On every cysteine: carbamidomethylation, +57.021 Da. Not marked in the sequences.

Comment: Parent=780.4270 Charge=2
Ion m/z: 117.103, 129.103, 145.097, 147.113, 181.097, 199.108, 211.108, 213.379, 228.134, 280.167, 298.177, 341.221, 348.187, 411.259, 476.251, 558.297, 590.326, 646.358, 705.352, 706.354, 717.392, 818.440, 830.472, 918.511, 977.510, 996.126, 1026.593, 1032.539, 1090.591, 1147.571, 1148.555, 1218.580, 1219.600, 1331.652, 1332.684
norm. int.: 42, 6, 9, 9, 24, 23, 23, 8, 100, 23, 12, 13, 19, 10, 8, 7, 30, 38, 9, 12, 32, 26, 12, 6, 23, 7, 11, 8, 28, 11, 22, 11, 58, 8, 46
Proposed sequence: TAPTVIM(+15.99)LAGLQGSGK (confident)
Molecular formula: C67H118N18O22S; Explained intensity: 34%; Bonds covered: 8 of 15; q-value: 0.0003; Neutral mass: 1558.839 Da
Ions assigned: 129.103 y1-H2O, 145.097 a2, 147.113 y1, 280.167 PTV-H2O internal, 298.177 PTV internal, 348.187 y4, 411.259 PTVI internal, 476.251 y5, 558.297 PTVIM(+15.99) internal, 646.358 y7, 717.392 y8, 830.472 y9, 977.510 y10, 1026.593 y11-CH4SO, 1090.591 y11
Looks chimeric with: VQIADDVIDGSISAR (2+), giving 228.134 b2, 341.221 b3, 590.326 y6, 705.352 y7, 818.440 y8, 1032.539 y10

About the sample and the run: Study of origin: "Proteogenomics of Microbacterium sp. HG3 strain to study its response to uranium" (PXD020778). In terms of species, the sample is from Microbacterium sp. Sample details: strain: HG3. The peptides come from proteins digested with trypsin. The peptides were measured on Q Exactive HF.